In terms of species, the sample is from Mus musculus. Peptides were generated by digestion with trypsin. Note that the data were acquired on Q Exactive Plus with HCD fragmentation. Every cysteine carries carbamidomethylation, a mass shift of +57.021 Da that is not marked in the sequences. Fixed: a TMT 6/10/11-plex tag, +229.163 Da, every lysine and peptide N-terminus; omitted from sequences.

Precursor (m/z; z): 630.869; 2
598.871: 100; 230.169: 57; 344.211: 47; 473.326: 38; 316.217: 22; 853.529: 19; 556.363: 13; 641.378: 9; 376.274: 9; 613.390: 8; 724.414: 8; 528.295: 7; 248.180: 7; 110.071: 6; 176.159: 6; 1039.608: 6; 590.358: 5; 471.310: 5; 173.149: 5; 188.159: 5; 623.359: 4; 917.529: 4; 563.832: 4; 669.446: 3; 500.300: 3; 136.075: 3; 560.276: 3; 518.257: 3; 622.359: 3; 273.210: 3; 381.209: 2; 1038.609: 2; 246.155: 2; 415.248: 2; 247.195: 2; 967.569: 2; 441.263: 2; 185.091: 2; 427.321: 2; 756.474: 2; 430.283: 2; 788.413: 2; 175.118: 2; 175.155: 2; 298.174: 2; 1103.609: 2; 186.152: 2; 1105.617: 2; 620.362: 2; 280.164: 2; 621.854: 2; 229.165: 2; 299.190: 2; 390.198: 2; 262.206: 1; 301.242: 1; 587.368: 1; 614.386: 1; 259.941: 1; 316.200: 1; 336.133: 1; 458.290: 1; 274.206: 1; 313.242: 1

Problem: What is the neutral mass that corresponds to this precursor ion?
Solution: First m/z − 1.00728, then × 2: 1259.723 Da.

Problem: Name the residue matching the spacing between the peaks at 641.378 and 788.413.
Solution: The distance between the peaks is 147.035, which fits the residue mass of methionine (M) with oxidation, 147.035.

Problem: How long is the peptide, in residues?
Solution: Residues: 7.

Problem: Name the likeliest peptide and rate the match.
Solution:
1. NPSLM(+15.99)PK	99%

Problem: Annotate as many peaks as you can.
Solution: tag ion (230.169), int(PSL-H2O) (280.164), int(PSL) (298.174), a1 (316.217), b1 (344.211), y1 (376.274), b2 (441.263), y2 (473.326), a3 (500.300), b3 (528.295), y3-CH4SO (556.363), parent-CH4SO++ (598.871), y3 (620.362), parent-NH3++ (622.359), b4 (641.378), y4-CH4SO (669.446), b5-CH4SO (724.414), y5-CH4SO (756.474), b5 (788.413), y6-CH4SO (853.529), y6 (917.529)

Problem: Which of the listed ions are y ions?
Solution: y1, y2, y3 and y6.